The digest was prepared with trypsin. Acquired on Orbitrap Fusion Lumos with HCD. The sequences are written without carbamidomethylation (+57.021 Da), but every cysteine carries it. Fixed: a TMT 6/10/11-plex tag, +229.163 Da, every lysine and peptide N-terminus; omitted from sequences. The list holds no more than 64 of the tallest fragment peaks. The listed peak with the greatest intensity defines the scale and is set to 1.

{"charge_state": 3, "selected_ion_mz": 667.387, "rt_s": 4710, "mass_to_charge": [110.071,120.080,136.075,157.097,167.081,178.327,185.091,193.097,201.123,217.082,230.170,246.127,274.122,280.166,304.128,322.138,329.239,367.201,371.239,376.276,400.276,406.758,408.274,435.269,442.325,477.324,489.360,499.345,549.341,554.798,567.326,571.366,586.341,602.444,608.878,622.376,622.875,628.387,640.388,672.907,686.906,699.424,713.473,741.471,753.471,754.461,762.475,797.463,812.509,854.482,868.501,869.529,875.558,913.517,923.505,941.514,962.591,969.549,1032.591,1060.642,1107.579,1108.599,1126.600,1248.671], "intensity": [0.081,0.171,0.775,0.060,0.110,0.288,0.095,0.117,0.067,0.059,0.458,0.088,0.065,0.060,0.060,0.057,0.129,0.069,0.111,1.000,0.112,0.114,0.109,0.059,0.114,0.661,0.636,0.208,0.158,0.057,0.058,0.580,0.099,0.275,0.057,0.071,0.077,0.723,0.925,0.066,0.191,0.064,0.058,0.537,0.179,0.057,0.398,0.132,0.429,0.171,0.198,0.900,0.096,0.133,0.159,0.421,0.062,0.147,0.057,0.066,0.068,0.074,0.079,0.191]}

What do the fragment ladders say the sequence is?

The precursor m/z of 667.387 at charge 3+ translates to a neutral mass of 1999.139 Da.

We read the y series from the C-terminus, starting from water plus a proton (19.018):
y1 376.276: +357.258 = K(+229.16)
y2 489.360: +113.084 = L/I
y3 602.444: +113.084 = L/I
y4 762.475: +160.031 = C(+57.02)
y5 875.558: +113.083 = L/I
y6 962.591: +87.033 = S
Going from the last y ion to the whole peptide (MH+): 1037.56 = unidentified residues

We read the b series from the N-terminus, starting from a proton (1.007):
b1 329.239: +328.232 = V with the terminal +229.16
b2 442.325: +113.086 = L/I
b3 571.366: +129.041 = E
b5 797.463: +226.097 = possibly E + P (order not shown)
b6 854.482: +57.019 = G
b7 941.514: +87.032 = S

Given the precursor mass, the b ion at 941.514 and the y ion at 962.591 break bonds that are 97.05 apart: P

Result: VLE{226.097}GSPSLCLLK, incomplete where a mass is shown. Mass does not tell L from I, so L stands for either.

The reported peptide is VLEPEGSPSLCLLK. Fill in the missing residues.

226.097: PE, 226.095 by calculation
The whole peptide comes to 1999.143 Da, against 1999.139 measured.

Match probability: 99%
Assigned peaks: 376.276 y1 | 489.360 y2 | 602.444 y3 | 762.475 y4 | 875.558 y5 | 962.591 y6 | 329.239 b1 | 442.325 b2 | 571.366 b3 | 797.463 b5 | 854.482 b6 | 941.514 b7 | 923.505 b7-H2O | 1107.579 b9-H2O | 913.517 a7 | 230.170 intact tag